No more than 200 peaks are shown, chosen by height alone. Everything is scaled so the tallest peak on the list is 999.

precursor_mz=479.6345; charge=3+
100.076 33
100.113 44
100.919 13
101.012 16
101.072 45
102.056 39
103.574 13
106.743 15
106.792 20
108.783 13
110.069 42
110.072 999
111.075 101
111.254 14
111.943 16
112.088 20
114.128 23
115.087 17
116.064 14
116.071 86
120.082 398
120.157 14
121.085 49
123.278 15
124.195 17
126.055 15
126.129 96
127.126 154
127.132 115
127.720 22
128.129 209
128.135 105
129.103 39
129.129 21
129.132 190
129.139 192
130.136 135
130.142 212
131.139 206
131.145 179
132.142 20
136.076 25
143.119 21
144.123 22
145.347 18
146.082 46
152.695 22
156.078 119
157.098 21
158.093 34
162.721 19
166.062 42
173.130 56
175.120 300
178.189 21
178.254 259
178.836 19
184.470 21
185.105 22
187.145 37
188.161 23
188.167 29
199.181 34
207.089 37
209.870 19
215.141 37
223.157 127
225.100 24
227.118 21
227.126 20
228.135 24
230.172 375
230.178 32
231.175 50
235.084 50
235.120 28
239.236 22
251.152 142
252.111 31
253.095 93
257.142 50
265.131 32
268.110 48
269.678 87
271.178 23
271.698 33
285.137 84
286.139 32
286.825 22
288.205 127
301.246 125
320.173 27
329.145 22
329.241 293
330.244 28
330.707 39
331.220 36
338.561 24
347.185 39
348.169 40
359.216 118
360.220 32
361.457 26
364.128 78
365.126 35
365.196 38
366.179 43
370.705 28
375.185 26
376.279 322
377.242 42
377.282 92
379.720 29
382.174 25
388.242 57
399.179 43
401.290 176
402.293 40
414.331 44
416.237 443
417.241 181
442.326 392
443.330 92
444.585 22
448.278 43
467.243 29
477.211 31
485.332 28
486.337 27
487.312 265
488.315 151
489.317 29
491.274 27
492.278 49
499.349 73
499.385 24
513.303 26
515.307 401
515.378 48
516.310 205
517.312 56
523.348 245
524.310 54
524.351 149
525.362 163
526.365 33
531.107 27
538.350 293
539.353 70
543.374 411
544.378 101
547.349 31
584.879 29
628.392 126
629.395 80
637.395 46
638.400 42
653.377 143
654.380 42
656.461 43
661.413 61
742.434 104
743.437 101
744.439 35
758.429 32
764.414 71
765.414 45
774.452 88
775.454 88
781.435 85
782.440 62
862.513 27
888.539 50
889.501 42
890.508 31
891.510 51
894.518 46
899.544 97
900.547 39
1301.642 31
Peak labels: [(175.120, "y_1 +R"), (288.205, "y_2 +L"), (401.290, "y_3 +L"), (538.350, "y_4 +H"), (269.678, "y_4^2"), (653.377, "y_5 +D"), (781.435, "y_6 +Q"), (894.518, "y_7 +L"), (329.241, "b_1 +[+229.1629]-V"), (442.326, "b_2 +I"), (543.374, "b_3 +T"), (656.461, "b_4 +L"), (899.544, "b_6 +QD"), (158.093, "y_1-NH3"), (271.178, "y_2-NH3"), (764.414, "y_6-NH3"), (525.362, "b_3-H2O"), (301.246, "a_1"), (414.331, "a_2"), (515.378, "a_3"), (366.179, "DHL internal"), (101.072, "immonium Q"), (110.072, "immonium H"), (112.088, "immonium R-NH3"), (230.172, "cleaved tag"), (126.129, "reporter ion"), (127.126, "reporter ion"), (127.132, "reporter ion"), (128.129, "reporter ion"), (128.135, "reporter ion"), (129.129, "reporter ion"), (129.132, "reporter ion"), (129.139, "reporter ion"), (130.136, "reporter ion"), (130.142, "reporter ion"), (131.139, "reporter ion"), (131.145, "reporter ion"), (111.075, "immonium H isotope"), (132.142, "reporter ion isotope"), (231.175, "cleaved tag isotope"), (330.244, "b_1 isotope"), (402.293, "y_3 isotope"), (443.330, "b_2 isotope"), (526.365, "b_3-H2O isotope"), (539.353, "y_4 isotope"), (544.378, "b_3 isotope"), (654.380, "y_5 isotope"), (765.414, "y_6-NH3 isotope"), (782.440, "y_6 isotope"), (900.547, "b_6 isotope")]
Shortlist:
- [+229.1629]-VITLQDHLLR - 0.99
Monoisotopic mass: 1435.8714 Da | Precursor error: +7.1 ppm | Bonds covered: 9 of 9 | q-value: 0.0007 | From protein: DNA helicase RecQ (Dhaf_2928, B8FYM8) | Protein's organism: Desulfitobacterium hafniense | Observed mass: 1435.882 Da | Order not shown by the fragments: none

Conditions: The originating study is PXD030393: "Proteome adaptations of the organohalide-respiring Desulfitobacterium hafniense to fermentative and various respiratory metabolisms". The sample is from Desulfitobacterium hafniense DCB-2. Recorded for this sample: strain: DCB-2; material: cells; extract: OFF-Gel peptide fraction; fraction: 10. The peptides result from digestion with trypsin. Recorded with HCD fragmentation (instrument: Orbitrap Fusion Lumos).